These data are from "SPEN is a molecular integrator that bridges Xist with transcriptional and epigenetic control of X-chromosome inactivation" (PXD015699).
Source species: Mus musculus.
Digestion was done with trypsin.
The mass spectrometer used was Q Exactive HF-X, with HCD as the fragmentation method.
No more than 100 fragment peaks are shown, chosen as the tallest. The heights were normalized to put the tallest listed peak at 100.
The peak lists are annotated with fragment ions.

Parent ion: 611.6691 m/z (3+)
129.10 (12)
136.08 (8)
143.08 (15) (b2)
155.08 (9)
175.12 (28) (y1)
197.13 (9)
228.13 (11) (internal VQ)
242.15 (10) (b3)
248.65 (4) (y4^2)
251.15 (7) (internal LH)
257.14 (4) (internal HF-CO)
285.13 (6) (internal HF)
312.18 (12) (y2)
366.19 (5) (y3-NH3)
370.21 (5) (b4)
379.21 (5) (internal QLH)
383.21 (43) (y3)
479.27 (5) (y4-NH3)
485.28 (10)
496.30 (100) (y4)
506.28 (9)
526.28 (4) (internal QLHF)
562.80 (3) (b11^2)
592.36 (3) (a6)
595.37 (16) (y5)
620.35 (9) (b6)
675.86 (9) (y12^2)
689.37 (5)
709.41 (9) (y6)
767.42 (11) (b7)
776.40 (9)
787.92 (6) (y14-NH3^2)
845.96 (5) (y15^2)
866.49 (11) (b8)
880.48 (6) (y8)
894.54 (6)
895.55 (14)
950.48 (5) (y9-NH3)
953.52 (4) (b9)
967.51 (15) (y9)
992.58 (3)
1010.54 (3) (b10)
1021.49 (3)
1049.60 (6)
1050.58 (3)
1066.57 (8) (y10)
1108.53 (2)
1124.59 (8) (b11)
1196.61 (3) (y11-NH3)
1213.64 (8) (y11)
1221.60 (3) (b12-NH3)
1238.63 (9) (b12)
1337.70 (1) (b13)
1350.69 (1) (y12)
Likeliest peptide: AAVQLHFVSGNNVLAHR
Match confidence: 99%
Not ruled out: none
Monoisotopic mass: 1831.9805 Da
Intensity explained: 80%
Bonds covered: 15 of 16
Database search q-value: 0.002
Taxon: Mus musculus
Specificity: one end was not made by the enzyme